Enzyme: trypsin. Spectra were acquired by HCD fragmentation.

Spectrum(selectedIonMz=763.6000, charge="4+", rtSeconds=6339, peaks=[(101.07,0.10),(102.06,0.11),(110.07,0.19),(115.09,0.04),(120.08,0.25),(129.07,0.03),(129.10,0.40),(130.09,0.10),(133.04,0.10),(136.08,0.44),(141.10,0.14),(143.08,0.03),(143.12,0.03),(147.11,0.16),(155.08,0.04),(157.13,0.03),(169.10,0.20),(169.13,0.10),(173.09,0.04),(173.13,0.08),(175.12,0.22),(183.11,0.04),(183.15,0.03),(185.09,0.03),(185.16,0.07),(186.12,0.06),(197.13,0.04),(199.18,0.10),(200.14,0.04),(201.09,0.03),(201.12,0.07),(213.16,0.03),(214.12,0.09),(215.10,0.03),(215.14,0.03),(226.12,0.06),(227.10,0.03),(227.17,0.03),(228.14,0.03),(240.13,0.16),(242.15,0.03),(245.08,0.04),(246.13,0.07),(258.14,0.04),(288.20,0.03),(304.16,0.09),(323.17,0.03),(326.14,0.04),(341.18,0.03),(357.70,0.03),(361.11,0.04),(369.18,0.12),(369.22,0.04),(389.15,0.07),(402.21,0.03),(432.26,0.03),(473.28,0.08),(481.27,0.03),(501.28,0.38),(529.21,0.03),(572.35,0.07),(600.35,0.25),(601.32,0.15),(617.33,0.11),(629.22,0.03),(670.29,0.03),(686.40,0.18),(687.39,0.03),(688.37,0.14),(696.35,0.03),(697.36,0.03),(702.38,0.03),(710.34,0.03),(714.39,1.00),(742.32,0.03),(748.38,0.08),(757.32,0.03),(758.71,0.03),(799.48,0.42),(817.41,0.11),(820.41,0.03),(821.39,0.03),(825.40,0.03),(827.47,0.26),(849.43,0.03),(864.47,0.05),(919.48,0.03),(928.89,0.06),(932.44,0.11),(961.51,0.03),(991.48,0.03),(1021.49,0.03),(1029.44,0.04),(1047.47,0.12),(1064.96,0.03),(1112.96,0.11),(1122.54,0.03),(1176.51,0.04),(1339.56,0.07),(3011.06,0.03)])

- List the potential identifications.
  RSTGVVNIPAAEC(+57.02)LDEYEDDEAGQKER
Chance of being right: 0.90
Lower-ranked matches: none found

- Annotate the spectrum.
  * 175.12 = y1
* 304.16 = y2
* 432.26 = y3
* 617.33 = y5
* 688.37 = y6
* 817.41 = y7
* 932.44 = y8
* 1047.47 = y9
* 1176.51 = y10
* 1339.56 = y11
* 670.29 = y11^2
* 928.89 = y15^2
* 1112.96 = y19^2
* 742.32 = y19^3
* 402.21 = b4
* 501.28 = b5
* 600.35 = b6
* 714.39 = b7
* 357.70 = b7^2
* 827.47 = b8
* 697.36 = b7-NH3
* 473.28 = a5
* 572.35 = a6
* 686.40 = a7
* 799.48 = a8
* 115.09 = internal-AA-CO
* 129.07 = internal-AG
* 141.10 = internal-PA-CO
* 143.08 = internal-AA
* 169.10 = internal-PA
* 173.09 = internal-AE-CO
* 186.12 = internal-VN-CO
* 200.14 = internal-NI-CO
* 201.09 = internal-AE
* 214.12 = internal-VN
* 228.14 = internal-NI
* 240.13 = internal-PAA
* 245.08 = internal-DE
* 258.14 = internal-KE
* 361.11 = internal-AEC(+57.02)
* 369.18 = internal-PAAE
* 389.15 = internal-C(+57.02)LD
* 529.21 = internal-PAAEC(+57.02)
* 101.07 = immonium Q
* 102.06 = immonium E
* 133.04 = immonium C(cam)
* 136.08 = immonium Y

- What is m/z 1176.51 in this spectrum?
  The peak at m/z 1176.51 is assigned to y10, which represents the last 10 residues (EDDEAGQKER), charge 1+.

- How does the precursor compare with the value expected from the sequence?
  From the calculated m/z, 763.6045, an error of -5.8 ppm follows.

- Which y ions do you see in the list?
  y1, y2, y3, y5, y6, y7, y8, y9, y10, y11, y15 and y19.